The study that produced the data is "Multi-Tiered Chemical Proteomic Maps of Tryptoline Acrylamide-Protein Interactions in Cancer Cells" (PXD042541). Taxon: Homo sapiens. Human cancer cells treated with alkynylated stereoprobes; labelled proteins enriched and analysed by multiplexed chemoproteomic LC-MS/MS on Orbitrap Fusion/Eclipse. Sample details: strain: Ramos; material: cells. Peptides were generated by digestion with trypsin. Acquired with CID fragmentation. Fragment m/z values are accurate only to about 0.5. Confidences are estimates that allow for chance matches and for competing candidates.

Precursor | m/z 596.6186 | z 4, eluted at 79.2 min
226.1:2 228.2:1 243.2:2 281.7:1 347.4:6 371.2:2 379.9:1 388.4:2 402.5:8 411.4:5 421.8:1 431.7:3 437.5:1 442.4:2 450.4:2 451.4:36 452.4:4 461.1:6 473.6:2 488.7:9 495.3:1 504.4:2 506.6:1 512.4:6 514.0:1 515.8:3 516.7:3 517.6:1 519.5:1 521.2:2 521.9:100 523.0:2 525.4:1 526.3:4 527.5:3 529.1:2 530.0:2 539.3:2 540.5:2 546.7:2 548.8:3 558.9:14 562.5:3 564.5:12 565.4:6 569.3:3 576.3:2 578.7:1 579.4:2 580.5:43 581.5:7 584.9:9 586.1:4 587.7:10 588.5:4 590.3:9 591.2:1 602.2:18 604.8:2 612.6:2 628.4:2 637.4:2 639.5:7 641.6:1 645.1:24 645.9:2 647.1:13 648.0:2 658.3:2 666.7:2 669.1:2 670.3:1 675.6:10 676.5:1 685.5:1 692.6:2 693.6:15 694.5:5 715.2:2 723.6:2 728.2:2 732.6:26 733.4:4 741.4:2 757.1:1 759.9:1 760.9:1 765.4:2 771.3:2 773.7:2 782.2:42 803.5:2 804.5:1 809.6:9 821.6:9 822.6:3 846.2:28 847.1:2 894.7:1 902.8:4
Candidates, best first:
- (+304.21)-ALK(+304.21)EEIGNVQLEK(+304.21)	0.99
Mods: a TMTpro tag on the N-terminus, a TMTpro tag on K3 and a TMTpro tag on K13 | Calculated mass: 2382.4304 Da | Bond coverage: 7 of 12 | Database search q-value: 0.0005 | Source protein: Kinectin (KTN1, Q86UP2) | Residues: 840-852 | Taxon: Homo sapiens | Observed mass: 2382.445 Da
Assigned peaks: {"451.4": "y1", "452.4": "y1 M+1", "562.5": "y2-H2O", "580.5": "y2", "581.5": "y2 M+1", "590.3": "b5++", "647.1": "b6++", "675.6": "b7++", "693.6": "y3", "694.5": "y3 M+1", "782.2": "b9++", "821.6": "y4", "822.6": "y4 M+1", "846.2": "b10++"}